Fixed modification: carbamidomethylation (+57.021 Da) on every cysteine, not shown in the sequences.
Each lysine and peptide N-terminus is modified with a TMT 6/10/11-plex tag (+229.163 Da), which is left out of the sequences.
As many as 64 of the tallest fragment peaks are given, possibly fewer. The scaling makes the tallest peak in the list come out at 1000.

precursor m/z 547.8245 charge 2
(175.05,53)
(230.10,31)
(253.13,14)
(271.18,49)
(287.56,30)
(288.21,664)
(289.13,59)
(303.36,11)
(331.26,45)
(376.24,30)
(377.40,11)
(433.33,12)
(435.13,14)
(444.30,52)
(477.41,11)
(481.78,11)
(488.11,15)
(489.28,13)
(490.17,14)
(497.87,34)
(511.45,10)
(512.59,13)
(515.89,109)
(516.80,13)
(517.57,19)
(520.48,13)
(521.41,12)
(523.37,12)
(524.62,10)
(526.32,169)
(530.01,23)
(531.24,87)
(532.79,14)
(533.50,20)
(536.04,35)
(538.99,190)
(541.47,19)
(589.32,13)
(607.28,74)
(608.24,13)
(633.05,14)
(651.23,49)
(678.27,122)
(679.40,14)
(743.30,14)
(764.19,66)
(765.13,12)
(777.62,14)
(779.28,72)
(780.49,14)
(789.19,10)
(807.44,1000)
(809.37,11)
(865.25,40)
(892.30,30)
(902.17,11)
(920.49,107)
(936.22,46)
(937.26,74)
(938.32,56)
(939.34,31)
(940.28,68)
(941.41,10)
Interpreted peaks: {"807.44": "b(5)", "288.21": "y(2)", "538.99": "prec-H2O^2", "678.27": "b(4)", "920.49": "b(6)", "607.28": "b(3)", "764.19": "y(6)", "175.05": "y(1)", "444.30": "b(2)", "271.18": "y(2)-NH3", "651.23": "y(5)", "331.26": "b(1)", "679.40": "b(4) iso1", "608.24": "b(3) iso1", "765.13": "y(6) iso1"}
Peptide matches:
1) TLYAELR (secure, 99%)
Chemical formula: C47[13C]4H84N11[15N]O14 | Theoretical neutral mass: 1093.6334 Da | Precursor mass error: +0.9 ppm | Intensity explained: 64% | Bond coverage: 6 of 6 | Taxon: Homo sapiens | Neutral mass: 1093.634 Da | Order not shown by the fragments: none

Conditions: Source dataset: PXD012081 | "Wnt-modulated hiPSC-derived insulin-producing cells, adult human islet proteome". The sample is from Homo sapiens. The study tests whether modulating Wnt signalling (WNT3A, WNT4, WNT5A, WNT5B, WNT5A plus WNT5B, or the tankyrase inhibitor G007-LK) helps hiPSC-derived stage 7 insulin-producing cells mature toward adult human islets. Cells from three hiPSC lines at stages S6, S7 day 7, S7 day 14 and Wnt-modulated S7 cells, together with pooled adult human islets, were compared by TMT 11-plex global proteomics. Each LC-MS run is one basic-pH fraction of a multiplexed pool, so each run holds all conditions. Sample details: run type: fraction series; material: hiPSC-derived pancreatic endocrine cells and adult pancreatic islets (mixed in TMT pool); extract: basic pH reversed-phase peptide fraction. Proteolysis: trypsin. Fragment spectra were generated by CID and measured on Orbitrap Fusion. Expect fragment mass errors of up to 0.5 m/z.